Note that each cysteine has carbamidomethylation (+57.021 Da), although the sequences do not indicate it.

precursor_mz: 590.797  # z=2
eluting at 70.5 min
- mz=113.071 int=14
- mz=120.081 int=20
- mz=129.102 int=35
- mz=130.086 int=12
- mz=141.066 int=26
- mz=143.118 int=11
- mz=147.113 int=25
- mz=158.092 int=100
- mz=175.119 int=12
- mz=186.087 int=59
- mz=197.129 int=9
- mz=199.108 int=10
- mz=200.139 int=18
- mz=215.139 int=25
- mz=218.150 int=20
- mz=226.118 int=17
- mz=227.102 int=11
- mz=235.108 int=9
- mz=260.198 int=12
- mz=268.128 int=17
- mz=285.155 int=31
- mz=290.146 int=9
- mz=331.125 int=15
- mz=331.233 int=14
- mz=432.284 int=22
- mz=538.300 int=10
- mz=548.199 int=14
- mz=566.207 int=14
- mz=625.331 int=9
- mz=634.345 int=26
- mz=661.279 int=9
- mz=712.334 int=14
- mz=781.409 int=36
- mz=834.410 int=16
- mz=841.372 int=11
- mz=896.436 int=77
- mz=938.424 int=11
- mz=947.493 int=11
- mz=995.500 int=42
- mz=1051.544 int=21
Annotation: y1 147.113; y2 218.150; y3 331.233; y4 432.284; y6 634.345; y7 781.409; y8 896.436; y9 995.500; b2 186.087; b3 285.155; y1-H2O 129.102; y1-NH3 130.086; y2-H2O 200.139; b3-NH3 268.128; a2 158.092; internal TL-H2O 197.129; internal TL 215.139; internal FS 235.108; immonium F 120.081
Candidates, best first:
1. NAVDFSDTLAK - almost certain, 99%
Formula: C51H81N13O19 | Theoretical neutral mass: 1179.5772 Da | Share of listed intensity explained: 68% | Source protein: Magnesium and cobalt efflux protein (corC, A0AAI8MML5) | Neutral mass: 1179.579 Da | Order not shown by the fragments: N1-A2, S6-D7

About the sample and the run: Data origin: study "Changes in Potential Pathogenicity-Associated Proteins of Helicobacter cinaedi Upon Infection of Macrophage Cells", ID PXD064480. The sample was obtained from Helicobacter cinaedi CCUG 18818 = ATCC BAA-847. Sample conditions: strain: ATCC BAA-847. Protein cleavage by trypsin. Run on Q Exactive HF.